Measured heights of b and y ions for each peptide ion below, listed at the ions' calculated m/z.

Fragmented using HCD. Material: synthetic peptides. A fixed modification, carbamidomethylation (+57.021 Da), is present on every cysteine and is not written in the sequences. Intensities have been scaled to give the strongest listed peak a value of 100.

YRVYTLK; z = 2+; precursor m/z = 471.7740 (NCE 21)
147.113 : 61 y1
260.197 : 14 y2
320.172 : 3 b2
342.179 : 3 b5(2+)
361.245 : 5 y3
390.242 : 2 y6(2+)
398.721 : 2 b6(2+)
524.308 : 3 y4
582.303 : 7 b4
623.376 : 7 y5
683.351 : 34 b5
796.435 : 100 b6

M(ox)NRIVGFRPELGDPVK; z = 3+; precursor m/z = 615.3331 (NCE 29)
147.113 : 14 y1
246.181 : 1 y2
343.234 : 34 y3
495.769 : 3 b8(2+)
608.816 : 1 b10(2+)
751.383 : 100 b13(2+)
799.909 : 6 b14(2+)
849.443 : 16 b15(2+)

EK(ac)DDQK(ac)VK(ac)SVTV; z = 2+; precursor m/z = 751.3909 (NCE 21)
219.134 : 99 y2
300.155 : 4 b2
405.234 : 18 y4
414.690 : 6 b6(2+)
549.277 : 100 b8(2+)
575.340 : 37 y5
592.793 : 37 b9(2+)
642.328 : 7 b10(2+)
674.408 : 7 y6
692.851 : 69 b11(2+)
828.373 : 18 b6
927.442 : 77 b7
1097.547 : 56 b8
1184.579 : 13 b9
1283.648 : 25 b10